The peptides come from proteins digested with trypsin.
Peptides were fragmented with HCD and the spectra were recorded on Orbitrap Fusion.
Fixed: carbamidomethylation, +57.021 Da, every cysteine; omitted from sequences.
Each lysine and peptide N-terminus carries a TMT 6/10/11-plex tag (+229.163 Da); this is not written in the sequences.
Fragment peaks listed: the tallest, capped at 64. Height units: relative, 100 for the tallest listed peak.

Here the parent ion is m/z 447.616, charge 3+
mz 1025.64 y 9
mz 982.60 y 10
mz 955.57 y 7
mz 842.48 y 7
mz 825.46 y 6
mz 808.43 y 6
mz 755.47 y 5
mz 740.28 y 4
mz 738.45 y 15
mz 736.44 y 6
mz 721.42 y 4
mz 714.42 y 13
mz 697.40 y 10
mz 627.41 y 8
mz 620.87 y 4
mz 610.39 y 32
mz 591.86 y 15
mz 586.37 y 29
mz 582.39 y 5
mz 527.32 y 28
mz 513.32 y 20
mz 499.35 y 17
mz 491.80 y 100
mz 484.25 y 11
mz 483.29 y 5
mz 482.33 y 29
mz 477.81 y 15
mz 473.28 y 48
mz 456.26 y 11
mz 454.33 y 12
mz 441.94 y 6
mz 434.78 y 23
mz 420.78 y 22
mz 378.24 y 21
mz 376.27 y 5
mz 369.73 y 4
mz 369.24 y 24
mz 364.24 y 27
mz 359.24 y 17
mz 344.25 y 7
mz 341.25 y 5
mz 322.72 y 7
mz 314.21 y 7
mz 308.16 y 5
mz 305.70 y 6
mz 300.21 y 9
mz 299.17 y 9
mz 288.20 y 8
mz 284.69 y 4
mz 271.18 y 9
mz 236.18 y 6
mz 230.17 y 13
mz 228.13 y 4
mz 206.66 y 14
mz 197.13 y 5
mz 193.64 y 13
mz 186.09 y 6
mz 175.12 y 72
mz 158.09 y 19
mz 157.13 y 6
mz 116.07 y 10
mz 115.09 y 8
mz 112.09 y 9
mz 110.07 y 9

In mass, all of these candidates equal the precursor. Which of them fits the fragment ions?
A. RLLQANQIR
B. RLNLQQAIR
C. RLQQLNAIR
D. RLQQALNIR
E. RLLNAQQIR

The answer is C, RLQQLNAIR.

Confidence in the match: almost certain
Peak annotations: 112.09 R-NH3 immonium, 158.09 y1-NH3, 175.12 y1, 186.09 NA internal, 193.64 b1 2+, 228.13 LN internal, 230.17 cleaved tag, 271.18 y2-NH3, 288.20 y2, 299.17 LNA internal, 305.70 b3-NH3 2+, 314.21 b3 2+, 359.24 y3, 369.73 b4-NH3 2+, 378.24 b4 2+, 434.78 b5 2+, 441.94 parent-NH3 3+, 456.26 y4-NH3, 473.28 y4, 482.33 b2-NH3, 483.29 b6-NH3 2+, 484.25 QQLN internal, 491.80 b6 2+, 499.35 b2, 527.32 b7 2+, 586.37 y5, 610.39 b3-NH3, 627.41 b3, 697.40 y6-NH3, 714.42 y6, 738.45 b4-NH3, 755.47 b4, 825.46 y7-NH3, 842.48 y7, 955.57 y8, 982.60 b6